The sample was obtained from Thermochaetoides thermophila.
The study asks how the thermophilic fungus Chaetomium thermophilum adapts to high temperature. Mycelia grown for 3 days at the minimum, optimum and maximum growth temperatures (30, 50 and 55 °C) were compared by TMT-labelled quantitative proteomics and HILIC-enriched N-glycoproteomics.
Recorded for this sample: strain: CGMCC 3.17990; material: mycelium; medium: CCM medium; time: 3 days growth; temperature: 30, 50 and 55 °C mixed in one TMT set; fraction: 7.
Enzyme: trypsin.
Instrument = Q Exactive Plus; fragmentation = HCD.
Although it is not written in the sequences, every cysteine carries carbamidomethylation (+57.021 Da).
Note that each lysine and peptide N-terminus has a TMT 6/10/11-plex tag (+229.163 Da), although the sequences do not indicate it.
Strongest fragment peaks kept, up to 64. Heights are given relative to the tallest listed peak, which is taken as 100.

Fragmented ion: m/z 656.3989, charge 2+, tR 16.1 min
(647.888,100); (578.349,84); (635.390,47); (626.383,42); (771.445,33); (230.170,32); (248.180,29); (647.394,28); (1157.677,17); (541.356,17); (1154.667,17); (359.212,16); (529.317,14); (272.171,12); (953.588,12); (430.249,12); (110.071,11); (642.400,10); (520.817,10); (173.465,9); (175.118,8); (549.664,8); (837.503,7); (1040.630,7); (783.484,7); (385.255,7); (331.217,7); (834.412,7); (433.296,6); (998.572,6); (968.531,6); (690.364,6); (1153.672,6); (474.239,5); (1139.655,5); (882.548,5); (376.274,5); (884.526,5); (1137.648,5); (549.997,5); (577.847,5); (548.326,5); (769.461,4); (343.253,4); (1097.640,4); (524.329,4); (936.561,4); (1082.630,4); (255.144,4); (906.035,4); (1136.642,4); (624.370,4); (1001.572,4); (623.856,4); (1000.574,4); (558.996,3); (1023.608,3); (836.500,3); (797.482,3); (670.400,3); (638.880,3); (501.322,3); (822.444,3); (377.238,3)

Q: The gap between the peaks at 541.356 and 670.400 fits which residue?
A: The peaks are 129.044 apart, matching glutamate (E) with residue mass 129.043.

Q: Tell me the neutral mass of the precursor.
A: By the relation M = (m/z − 1.00728) × 2, M is 1310.783 Da.

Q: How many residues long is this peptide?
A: Residues: 9.

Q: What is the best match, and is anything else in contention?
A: EAVLEIRPR, 0.99

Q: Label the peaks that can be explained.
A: 175.118 (y1) | 272.171 (y2) | 541.356 (y4) | 670.400 (y5) | 783.484 (y6) | 882.548 (y7) | 953.588 (y8) | 359.212 (b1) | 430.249 (b2) | 529.317 (b3) | 642.400 (b4) | 771.445 (b5) | 884.526 (b6) | 1040.630 (b7) | 520.817 (b7^2+) | 255.144 (y2-17) | 524.329 (y4-17) | 936.561 (y8-17) | 1023.608 (b7-17) | 331.217 (a1) | 501.322 (a3) | 647.394 (parent-18^2+) | 647.888 (parent-17^2+) | 230.170 (whole tag)

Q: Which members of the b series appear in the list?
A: b1, b2, b3, b4, b5, b6 and b7.

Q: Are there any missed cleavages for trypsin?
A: Missed cleavages: none.

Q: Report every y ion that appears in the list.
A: y1, y2, y4, y5, y6, y7 and y8.

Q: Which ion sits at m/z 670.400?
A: The peak at m/z 670.400 is y5: the last 5 residues (EIRPR), charge 1+.